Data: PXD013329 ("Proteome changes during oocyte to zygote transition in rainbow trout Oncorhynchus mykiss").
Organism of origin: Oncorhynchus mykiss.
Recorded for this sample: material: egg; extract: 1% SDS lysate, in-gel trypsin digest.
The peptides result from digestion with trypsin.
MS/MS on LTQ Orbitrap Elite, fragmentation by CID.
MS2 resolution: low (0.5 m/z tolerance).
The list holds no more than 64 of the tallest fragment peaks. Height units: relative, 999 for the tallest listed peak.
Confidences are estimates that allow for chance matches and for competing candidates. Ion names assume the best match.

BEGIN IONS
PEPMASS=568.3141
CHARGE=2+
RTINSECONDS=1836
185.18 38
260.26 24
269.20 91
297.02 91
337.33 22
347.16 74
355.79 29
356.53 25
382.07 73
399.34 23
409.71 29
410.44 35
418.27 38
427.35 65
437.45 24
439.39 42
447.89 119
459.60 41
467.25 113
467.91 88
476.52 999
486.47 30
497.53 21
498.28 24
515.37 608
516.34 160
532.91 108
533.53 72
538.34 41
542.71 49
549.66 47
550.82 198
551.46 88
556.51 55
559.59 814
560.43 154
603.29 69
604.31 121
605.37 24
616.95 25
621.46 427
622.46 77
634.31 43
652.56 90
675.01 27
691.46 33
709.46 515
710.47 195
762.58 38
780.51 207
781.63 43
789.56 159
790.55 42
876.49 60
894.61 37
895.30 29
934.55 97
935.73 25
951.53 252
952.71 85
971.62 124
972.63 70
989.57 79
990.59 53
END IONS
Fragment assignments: 185.18 (b2); 260.26 (y2); 399.34 (a5); 418.27 (y4); 427.35 (b5); 447.89 (y9 2+); 467.25 (b6-NH3); 476.52 (y10 2+); 498.28 (y5-NH3); 515.37 (y5); 516.34 (y5 iso1); 532.91 (y11 2+); 559.59 (p-H2O 2+); 603.29 (b7-H2O); 604.31 (b7-NH3); 605.37 (b7-NH3 iso1); 621.46 (b7); 622.46 (b7 iso1); 652.56 (y6); 691.46 (y7-H2O); 709.46 (y7); 710.47 (y7 iso1); 762.58 (y8-H2O); 780.51 (y8); 781.63 (y8 iso1); 789.56 (b9); 790.55 (b9 iso1); 894.61 (y9); 934.55 (y10-NH3); 935.73 (y10-NH3 iso1); 951.53 (y10); 952.71 (y10 iso1); 971.62 (b11-H2O); 989.57 (b11); 990.59 (b11 iso1)
Candidates:
1) ALGNAGHPASIK (0.99)
Formula: C49H82N16O15; Error: -0.8 ppm; Bonds covered: 11 of 11; Residues the ladder does not order: none